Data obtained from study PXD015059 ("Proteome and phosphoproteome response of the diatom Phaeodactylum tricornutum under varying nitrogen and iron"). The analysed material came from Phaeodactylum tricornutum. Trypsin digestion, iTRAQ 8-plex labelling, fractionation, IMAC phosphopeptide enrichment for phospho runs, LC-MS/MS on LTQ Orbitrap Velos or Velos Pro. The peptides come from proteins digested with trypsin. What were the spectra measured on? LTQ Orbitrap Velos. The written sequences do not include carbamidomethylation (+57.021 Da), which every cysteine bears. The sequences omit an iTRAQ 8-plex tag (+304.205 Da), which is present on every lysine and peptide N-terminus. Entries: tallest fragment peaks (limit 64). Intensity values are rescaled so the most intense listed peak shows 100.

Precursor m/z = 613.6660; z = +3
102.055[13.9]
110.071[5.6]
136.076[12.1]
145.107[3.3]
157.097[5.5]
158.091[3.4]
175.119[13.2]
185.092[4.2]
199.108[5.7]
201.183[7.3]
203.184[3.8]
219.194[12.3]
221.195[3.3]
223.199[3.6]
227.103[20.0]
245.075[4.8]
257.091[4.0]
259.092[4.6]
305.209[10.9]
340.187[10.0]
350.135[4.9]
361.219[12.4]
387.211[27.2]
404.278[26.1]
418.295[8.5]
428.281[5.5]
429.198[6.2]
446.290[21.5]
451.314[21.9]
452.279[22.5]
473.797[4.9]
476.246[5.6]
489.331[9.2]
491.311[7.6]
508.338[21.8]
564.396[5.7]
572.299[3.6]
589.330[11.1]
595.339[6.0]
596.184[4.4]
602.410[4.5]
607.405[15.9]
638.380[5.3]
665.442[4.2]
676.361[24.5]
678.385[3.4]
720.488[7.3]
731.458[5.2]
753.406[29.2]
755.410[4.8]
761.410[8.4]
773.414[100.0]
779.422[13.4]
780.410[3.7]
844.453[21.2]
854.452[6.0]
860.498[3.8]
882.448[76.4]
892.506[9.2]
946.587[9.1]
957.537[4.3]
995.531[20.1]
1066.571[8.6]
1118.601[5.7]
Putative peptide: VSFDELAPSLDSVR
How sure: 0.99
Modified residues: only the fixed ones
Calculated mass: 1837.9728 Da
Error: +1.8 ppm
Share of listed intensity explained: 58%
Bond coverage: 12 of 13
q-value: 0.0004
From protein: Uncharacterized protein (PHATRDRAFT_48121, B7G621)
Location: 1530-1543
Fragment ions: 102.055 = immonium E | 157.097 = internal-PS-CO | 158.091 = y1-NH3 | 175.119 = y1 | 185.092 = internal-PS | 245.075 = internal-DE | 350.135 = internal-SFD | 361.219 = y3 | 387.211 = y7++ | 404.278 = b1 | 429.198 = internal-DELA | 476.246 = y4 | 491.311 = b2 | 572.299 = y5-NH3 | 589.330 = y5 | 638.380 = b3 | 676.361 = y6 | 753.406 = b4 | 755.410 = y7-H2O | 773.414 = y7 | 844.453 = y8 | 854.452 = a5 | 882.448 = b5 | 957.537 = y9 | 995.531 = b6 | 1066.571 = b7